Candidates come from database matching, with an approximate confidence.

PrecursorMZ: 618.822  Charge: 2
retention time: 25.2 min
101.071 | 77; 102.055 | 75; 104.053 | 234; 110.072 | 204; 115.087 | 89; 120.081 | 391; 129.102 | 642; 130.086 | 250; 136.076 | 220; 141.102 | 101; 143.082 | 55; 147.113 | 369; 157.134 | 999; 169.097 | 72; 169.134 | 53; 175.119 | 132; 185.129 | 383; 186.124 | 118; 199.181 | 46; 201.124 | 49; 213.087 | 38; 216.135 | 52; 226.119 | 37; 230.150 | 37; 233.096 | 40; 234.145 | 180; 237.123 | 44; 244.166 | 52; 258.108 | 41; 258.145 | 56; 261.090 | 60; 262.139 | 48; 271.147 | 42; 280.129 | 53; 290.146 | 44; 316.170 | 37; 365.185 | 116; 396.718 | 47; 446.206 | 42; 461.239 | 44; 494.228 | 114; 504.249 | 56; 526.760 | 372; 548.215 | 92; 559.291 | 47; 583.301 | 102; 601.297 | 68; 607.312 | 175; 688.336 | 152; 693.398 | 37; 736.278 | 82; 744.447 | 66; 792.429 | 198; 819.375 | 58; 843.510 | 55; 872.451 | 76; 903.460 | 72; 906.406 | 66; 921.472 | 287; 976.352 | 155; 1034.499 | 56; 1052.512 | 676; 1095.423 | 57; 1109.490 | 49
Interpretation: AIMEK(+57.02)LEMSK, 90%
Backbone bonds with an ion: 9 of 9 | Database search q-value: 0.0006 | Protein match: Plasma protease C1 inhibitor (SERPING1, P05155)
Peak labels: 102.055 = immonium E | 104.053 = immonium M | 129.102 = y1-H2O | 130.086 = y1-NH3 | 147.113 = y1 | 157.134 = a2 | 185.129 = b2 | 216.135 = y2-H2O | 233.096 = int ME-CO | 234.145 = y2 | 261.090 = int ME | 316.170 = b3 | 365.185 = y3 | 396.718 = y6^2 | 446.206 = int MEK(+57.02) | 461.239 = y7^2 | 494.228 = y4 | 526.760 = y8^2 | 559.291 = int IMEK(+57.02) | 583.301 = y9^2 | 607.312 = y5 | 792.429 = y6 | 872.451 = b7 | 903.460 = y7-H2O | 921.472 = y7 | 1034.499 = y8-H2O | 1052.512 = y8

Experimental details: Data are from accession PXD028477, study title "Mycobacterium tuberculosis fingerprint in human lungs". Species listed for the study: Homo sapiens and Mycobacterium tuberculosis H37Rv. Conditions of this sample: material: exhaled breath condensate; extract: total protein, trypsin digest. Proteolysis: trypsin. What were the spectra measured on? Q Exactive HF-X.